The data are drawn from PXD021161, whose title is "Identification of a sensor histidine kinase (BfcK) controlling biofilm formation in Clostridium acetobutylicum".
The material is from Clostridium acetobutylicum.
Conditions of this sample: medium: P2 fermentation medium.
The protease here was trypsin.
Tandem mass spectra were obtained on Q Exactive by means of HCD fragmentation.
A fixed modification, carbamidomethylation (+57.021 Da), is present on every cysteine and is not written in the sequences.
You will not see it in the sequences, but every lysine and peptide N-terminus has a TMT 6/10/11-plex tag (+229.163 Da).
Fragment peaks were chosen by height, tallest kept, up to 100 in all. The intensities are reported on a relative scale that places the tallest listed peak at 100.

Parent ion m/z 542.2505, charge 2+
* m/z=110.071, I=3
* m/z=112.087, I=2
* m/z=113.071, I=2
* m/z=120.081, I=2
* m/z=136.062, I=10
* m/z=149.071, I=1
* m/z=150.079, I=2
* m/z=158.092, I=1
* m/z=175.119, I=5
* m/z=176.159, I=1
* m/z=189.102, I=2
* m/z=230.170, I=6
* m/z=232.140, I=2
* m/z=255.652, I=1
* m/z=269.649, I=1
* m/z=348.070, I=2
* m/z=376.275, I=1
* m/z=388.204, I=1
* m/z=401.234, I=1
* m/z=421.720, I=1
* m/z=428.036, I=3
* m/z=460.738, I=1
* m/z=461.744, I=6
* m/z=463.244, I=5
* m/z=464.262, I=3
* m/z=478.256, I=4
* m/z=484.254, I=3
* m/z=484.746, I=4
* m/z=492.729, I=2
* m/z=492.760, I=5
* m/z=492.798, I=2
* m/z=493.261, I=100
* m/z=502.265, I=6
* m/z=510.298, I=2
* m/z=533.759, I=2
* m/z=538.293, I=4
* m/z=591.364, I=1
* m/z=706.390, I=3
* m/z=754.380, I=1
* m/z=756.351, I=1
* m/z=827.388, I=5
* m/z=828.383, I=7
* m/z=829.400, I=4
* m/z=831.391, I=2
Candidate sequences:
- GGGHFS(+79.97)GR, probability 98%
Modifications: phosphorylation on S6
Elemental formula: C40[13C]4H68N14[15N]O15P
Theoretical neutral mass: 1082.4861 Da
Precursor mass error: +0.3 ppm
Share of listed intensity explained: 58%
Bond coverage: 4 of 7
Protein: Chorismate synthase (aroC, Q97KM1)
Measured neutral mass: 1082.486 Da
Order not fixed by the main ion series: G1-G3, F5-S6
Fragment matches: 110.071 -> immonium H; 112.087 -> immonium R-NH3; 120.081 -> immonium F; 158.092 -> y1-NH3; 175.119 -> y1; 230.170 -> cleaved tag; 232.140 -> y2; 269.649 -> b4++; 401.234 -> b3; 493.261 -> prec-H3PO4++; 510.298 -> a4; 538.293 -> b4; 754.380 -> b6-H3PO4